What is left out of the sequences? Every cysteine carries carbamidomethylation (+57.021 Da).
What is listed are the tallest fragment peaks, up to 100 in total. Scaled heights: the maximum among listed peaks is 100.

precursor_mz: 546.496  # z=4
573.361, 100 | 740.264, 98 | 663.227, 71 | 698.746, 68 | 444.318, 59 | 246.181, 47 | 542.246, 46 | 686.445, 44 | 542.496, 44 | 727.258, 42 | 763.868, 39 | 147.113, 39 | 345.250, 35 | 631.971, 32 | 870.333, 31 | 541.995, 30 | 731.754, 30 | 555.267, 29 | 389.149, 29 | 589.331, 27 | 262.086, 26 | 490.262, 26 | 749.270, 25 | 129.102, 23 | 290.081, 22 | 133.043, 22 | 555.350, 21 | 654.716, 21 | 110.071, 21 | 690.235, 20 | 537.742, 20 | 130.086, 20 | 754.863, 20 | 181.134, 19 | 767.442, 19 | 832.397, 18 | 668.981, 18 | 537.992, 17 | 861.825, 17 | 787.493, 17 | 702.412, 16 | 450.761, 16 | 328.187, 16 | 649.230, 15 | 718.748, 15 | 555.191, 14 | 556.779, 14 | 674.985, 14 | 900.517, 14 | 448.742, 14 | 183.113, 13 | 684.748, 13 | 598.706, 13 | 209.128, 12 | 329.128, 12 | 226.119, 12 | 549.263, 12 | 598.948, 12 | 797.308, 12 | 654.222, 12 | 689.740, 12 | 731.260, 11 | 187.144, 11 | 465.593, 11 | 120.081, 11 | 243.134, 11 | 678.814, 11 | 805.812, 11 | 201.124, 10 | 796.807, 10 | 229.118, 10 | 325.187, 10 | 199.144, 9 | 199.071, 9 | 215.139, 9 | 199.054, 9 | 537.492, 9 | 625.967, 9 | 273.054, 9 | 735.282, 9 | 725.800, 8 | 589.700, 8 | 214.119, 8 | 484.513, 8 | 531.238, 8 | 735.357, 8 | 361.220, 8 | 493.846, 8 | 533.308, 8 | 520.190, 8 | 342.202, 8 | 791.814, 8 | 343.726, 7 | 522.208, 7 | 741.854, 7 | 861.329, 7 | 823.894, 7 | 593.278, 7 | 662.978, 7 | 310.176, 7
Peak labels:
  573.36 y5
  740.26 b13-H2O++
  663.23 b11++
  698.75 b12++
  444.32 y4
  246.18 y2
  542.25 p-NH3++++
  686.45 y6
  542.50 p-NH3++++ isotope
  763.87 y14++
  147.11 y1
  345.25 y3
  631.97 y17+++
  870.33 b15++
  542.00 p-H2O++++
  555.27 y15+++
  389.15 b3
  262.09 a2
  749.27 b13++
  129.10 y1-H2O
  290.08 b2
  133.04 a1
  555.35 y5-H2O
  110.07 imm(H)
  130.09 y1-NH3
  754.86 y14-H2O++
  832.40 y15++
  787.49 y7
  328.19 int EVV
  555.19 b9++
  674.99 y18+++
  598.71 b10++
  329.13 b5++
  598.95 y16+++
  797.31 b14-H2O++ isotope
  654.22 b11-H2O++
  689.74 b12-H2O++
  187.14 int TL-CO
  243.13 int LE
  678.81 y12++
  805.81 b14++
  201.12 int EV-CO
  796.81 b14-H2O++
  229.12 int EV
  199.14 int VV
  215.14 int TL
  589.70 b10-H2O++
  735.36 y13++
  520.19 b4
  342.20 int LEV
  343.73 y6++
  861.33 b15-H2O++
  310.18 int EVV-H2O
Best candidate: CEVMHGIEDSEATLEVVVK, carrying a calcium ion in place of two protons (+37.947 Da) at an undetermined site
How sure: good, 90%
Protein's organism: Homo sapiens
Neutral mass: 2181.955 Da

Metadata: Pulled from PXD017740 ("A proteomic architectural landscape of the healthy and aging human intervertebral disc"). The sample originates from Homo sapiens. Sample conditions: material: intervertebral disc; extract: 4M guanidine hydrochloride extract, tryptic peptides; fraction: high pH reversed-phase fraction 2. Protease used: trypsin. Tandem mass spectra were obtained on Orbitrap Fusion Lumos by means of HCD fragmentation.